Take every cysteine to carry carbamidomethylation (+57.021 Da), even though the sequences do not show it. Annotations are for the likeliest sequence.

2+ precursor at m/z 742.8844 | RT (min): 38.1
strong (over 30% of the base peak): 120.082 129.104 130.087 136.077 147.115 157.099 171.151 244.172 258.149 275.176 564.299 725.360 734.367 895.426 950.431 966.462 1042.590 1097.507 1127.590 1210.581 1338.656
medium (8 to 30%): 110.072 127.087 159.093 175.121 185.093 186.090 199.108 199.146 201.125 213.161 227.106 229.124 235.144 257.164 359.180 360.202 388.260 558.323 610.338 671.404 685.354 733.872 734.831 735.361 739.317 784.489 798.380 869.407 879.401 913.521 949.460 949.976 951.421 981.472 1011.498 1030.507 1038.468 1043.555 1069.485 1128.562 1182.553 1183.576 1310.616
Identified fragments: 147.115 = y1 +K | 275.176 = y2 +Q | 388.260 = y3 +L | 685.354 = y11++ | 879.401 = b7 | 950.431 = b8 +A | 1097.507 = b9 +F | 1210.581 = b10 +L | 1338.656 = b11 +Q | 129.104 = y1-H2O | 130.087 = y1-NH3 | 257.164 = y2-H2O | 258.149 = y2-NH3 | 733.872 = precursor-H2O++ | 734.367 = precursor-NH3++ | 120.082 = imm. F | 136.077 = imm. Y
Sequence: DSIRDEYAFLQK - 0.99
Elemental formula: C66H101N17O22; Calculated mass: 1483.7307 Da; Error: +15.8 ppm; Share of listed intensity explained: 44%; Protein: Dynamin-1-like protein (DNM1L, O00429); Position in protein: 260-271; Species: Homo sapiens; Cleavage: one end was not made by the enzyme

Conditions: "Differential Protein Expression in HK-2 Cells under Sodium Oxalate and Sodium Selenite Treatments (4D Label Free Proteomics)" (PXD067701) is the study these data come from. The biological source of the sample is Homo sapiens. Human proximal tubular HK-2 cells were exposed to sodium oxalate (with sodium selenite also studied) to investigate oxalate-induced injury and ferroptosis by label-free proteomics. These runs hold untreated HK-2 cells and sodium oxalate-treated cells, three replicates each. Recorded for this sample: strain: HK-2; material: cells; treatment: sodium oxalate. Peptides were generated by digestion with trypsin. Instrument = Q Exactive; fragmentation = HCD.